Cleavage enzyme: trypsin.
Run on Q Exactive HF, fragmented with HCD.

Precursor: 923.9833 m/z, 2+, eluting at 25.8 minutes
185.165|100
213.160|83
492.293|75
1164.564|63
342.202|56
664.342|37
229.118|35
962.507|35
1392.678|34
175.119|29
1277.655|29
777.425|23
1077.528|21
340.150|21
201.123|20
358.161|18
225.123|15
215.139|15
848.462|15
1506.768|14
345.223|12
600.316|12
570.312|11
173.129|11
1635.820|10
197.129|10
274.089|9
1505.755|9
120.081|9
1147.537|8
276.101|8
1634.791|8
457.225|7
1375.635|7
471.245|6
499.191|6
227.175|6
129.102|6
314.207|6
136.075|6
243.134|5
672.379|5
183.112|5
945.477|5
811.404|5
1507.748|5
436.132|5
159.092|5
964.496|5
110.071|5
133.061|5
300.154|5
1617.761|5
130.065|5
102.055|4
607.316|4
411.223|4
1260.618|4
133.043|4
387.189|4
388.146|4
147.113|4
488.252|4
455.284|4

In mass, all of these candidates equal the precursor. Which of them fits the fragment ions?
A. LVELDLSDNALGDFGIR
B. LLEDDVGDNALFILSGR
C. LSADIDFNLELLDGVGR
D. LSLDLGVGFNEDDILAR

Answer: A
Matched b and y ions by option: 18 for A, 3 for B, 3 for C and 6 for D.

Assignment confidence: 99%
Annotated peaks: 175.119 -> y1 | 345.223 -> y3 | 492.293 -> y4 | 607.316 -> y5 | 664.342 -> y6 | 777.425 -> y7 | 848.462 -> y8 | 962.507 -> y9 | 1077.528 -> y10 | 1164.564 -> y11 | 1277.655 -> y12 | 1392.678 -> y13 | 1505.755 -> y14 | 1634.791 -> y15 | 213.160 -> b2 | 342.202 -> b3 | 455.284 -> b4 | 570.312 -> b5 | 945.477 -> y9-NH3 | 1147.537 -> y11-NH3 | 1260.618 -> y12-NH3 | 1375.635 -> y13-NH3 | 1617.761 -> y15-NH3 | 185.165 -> a2 | 314.207 -> a3 | 173.129 -> internal LS-CO | 183.112 -> internal LS-H2O | 201.123 -> internal LS | 215.139 -> internal EL-CO | 225.123 -> internal EL-H2O | 229.118 -> internal VE | 243.134 -> internal EL | 340.150 -> internal ELD-H2O | 358.161 -> internal ELD | 388.146 -> internal SDNA | 457.225 -> internal VELD | 471.245 -> internal ELDL | 102.055 -> imm(E) | 120.081 -> imm(F) | 1506.768 -> y14 M+1